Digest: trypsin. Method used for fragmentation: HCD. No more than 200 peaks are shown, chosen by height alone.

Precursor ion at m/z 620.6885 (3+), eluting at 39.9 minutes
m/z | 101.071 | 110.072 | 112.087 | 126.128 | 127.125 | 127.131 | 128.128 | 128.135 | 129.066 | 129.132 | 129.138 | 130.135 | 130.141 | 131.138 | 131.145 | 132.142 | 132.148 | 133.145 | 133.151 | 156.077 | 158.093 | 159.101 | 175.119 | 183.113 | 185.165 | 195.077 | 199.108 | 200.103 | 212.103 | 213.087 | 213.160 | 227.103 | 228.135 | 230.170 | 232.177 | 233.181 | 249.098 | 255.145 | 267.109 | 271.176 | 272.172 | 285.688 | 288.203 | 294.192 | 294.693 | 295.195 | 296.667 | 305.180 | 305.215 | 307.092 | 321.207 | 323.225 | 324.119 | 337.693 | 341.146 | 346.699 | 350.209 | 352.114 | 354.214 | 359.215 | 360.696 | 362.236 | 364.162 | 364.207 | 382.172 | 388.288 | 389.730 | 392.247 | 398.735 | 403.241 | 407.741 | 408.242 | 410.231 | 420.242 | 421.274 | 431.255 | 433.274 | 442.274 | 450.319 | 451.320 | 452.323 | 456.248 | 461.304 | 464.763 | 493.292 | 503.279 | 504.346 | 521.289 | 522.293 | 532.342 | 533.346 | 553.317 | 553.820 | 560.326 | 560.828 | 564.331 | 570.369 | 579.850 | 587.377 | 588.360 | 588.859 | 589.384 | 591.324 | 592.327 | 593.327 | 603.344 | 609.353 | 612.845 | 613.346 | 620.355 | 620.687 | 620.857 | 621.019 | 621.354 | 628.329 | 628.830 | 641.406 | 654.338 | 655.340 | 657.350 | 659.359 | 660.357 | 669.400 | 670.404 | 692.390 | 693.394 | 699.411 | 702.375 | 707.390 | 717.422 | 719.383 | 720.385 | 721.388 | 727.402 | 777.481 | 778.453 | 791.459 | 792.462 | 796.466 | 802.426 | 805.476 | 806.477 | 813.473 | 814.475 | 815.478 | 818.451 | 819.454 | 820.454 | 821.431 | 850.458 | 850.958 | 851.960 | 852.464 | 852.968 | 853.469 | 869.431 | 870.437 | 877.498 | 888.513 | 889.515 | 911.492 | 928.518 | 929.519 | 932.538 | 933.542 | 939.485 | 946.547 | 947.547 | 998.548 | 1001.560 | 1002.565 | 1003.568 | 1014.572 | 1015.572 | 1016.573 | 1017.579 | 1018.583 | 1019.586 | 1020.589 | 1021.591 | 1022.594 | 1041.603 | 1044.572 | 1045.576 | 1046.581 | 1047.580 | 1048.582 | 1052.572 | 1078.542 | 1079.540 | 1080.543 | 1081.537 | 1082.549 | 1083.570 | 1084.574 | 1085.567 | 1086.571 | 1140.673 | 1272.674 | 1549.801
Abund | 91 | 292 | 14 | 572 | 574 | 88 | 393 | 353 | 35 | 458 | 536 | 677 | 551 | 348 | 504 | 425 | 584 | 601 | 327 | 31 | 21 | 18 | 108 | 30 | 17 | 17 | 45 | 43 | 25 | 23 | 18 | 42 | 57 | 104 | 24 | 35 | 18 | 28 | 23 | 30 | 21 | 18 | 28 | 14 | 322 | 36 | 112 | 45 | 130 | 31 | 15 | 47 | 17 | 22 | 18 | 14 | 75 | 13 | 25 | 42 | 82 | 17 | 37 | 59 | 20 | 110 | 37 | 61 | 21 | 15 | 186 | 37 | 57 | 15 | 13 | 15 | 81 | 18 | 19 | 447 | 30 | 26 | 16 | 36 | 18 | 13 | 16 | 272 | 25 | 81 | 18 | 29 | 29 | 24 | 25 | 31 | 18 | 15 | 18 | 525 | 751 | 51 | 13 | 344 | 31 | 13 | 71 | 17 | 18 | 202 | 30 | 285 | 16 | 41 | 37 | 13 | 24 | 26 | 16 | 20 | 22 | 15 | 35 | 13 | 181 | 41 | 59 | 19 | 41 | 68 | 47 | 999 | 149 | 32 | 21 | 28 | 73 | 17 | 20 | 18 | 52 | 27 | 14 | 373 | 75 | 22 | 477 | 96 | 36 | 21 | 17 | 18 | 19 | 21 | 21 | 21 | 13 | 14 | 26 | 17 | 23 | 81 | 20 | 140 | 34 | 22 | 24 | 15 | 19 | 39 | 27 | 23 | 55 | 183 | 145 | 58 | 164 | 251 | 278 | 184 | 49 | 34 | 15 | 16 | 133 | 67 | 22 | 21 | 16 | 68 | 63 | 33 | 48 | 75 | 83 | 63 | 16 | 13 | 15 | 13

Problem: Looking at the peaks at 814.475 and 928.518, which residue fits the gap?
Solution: They sit 114.043 apart, and that matches asparagine (N) (residue mass 114.043).

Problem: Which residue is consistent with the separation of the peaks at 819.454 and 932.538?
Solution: The residue matching the gap of 113.084 is leucine or isoleucine (L/I), residue mass 113.084.

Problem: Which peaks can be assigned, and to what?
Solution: 451.320 [y1 +K(+304.21)], 294.693 [y2++ +H], 717.422 [y3 +E], 359.215 [y3++], 814.475 [y4 +P], 407.741 [y4++], 928.518 [y5 +N], 464.763 [y5++], 1041.603 [y6 +L], 1140.673 [y7 +V], 392.247 [b1 +(+304.21)-S], 521.289 [b2 +E], 592.327 [b3 +A], 720.385 [b4 +Q], 819.454 [b5 +V], 932.538 [b6 +L], 1046.581 [b7 +N], 1272.674 [b9 +PE], 570.369 [y2-H2O], 699.411 [y3-H2O], 350.209 [y3-H2O++], 796.466 [y4-H2O], 398.735 [y4-H2O++], 911.492 [y5-NH3], 456.248 [y5-NH3++], 503.279 [b2-H2O], 702.375 [b4-H2O], 802.426 [b5-NH3], 493.292 [a2], 564.331 [a3], 692.390 [a4], 791.459 [a5], 1018.583 [a7], 620.687 [precursor+++], 185.165 [internal VL-CO], 199.108 [internal PE-CO], 200.103 [internal AQ], 212.103 [internal NP], 213.160 [internal VL], 227.103 [internal PE], 228.135 [internal QV], 249.098 [internal EH-H2O], 267.109 [internal EH], 341.146 [internal NPE], 364.162 [internal PEH], 101.071 [immonium Q], 110.072 [immonium H], 305.215 [cleaved tag], 126.128 [reporter ion], 127.125 [reporter ion], 127.131 [reporter ion], 128.128 [reporter ion], 128.135 [reporter ion], 129.132 [reporter ion], 129.138 [reporter ion], 130.135 [reporter ion], 130.141 [reporter ion], 131.138 [reporter ion], 131.145 [reporter ion], 132.142 [reporter ion], 132.148 [reporter ion], 133.145 [reporter ion], 133.151 [reporter ion], 295.195 [y2++ 13C], 408.242 [y4++ 13C], 452.323 [y1 13C], 522.293 [b2 13C], 593.327 [b3 13C], 621.019 [precursor+++ 13C], 693.394 [a4 13C], 721.388 [b4 13C], 792.462 [a5 13C], 815.478 [y4 13C], 820.454 [b5 13C], 929.519 [y5 13C], 933.542 [b6 13C], 1047.580 [b7 13C], 1048.582 [b7 13C2]

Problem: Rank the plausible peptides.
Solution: (+304.21)-SEAQVLNPEHK(+304.21) - 0.99

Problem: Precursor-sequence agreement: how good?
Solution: Theory gives m/z 620.6872; the error is then +2.1 ppm.

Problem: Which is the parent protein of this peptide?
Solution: Microtubule-associated tumor suppressor 1 (MTUS1, Q9ULD2, Homo sapiens), residues 360 to 370.

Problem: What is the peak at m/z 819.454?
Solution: You are looking at b5 at m/z 819.454, which corresponds to the first 5 residues (SEAQV), charge 1+.

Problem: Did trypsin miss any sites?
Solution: Missed sites: 0.